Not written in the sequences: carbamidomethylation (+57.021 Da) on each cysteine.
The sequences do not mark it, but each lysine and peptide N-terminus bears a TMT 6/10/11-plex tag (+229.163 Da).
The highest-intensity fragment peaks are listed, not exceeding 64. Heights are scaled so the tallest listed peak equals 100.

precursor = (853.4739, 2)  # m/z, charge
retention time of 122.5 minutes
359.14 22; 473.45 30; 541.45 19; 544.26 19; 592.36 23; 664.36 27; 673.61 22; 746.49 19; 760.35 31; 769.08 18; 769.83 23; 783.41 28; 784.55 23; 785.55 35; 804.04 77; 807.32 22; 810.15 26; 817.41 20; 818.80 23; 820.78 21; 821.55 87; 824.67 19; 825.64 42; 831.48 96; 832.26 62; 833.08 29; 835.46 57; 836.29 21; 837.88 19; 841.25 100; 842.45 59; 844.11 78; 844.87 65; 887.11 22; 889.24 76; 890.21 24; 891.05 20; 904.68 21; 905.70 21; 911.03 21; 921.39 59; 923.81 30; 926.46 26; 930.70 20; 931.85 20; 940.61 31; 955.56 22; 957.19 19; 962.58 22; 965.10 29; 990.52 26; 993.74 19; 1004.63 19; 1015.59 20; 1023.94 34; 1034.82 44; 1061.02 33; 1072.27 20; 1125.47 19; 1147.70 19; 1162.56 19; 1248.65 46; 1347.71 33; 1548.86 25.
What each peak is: 921.39 y8; 1147.70 y10 +LL; 1248.65 y11 +T; 1347.71 y12 +V; 359.14 b1 +E; 785.55 b5; 844.11 precursor-H2O²⁺
Call: EVTLLGQNVNSFR [0.99]
PTMs: only the fixed ones; Elemental formula: C72[13C]4H125N20[15N]O23; Calculated mass: 1704.9362 Da; Intensity explained: 14%; Source protein: Mitochondrial tRNA methylthiotransferase CDK5RAP1 (CDK5RAP1, Q96SZ6); Observed mass: 1704.933 Da

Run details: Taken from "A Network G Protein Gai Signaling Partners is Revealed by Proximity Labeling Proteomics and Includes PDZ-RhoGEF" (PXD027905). The sample originates from Homo sapiens. The protease used was trypsin. Setup: Orbitrap Fusion, CID. Low-resolution MS/MS; allow 0.5 m/z on fragment masses.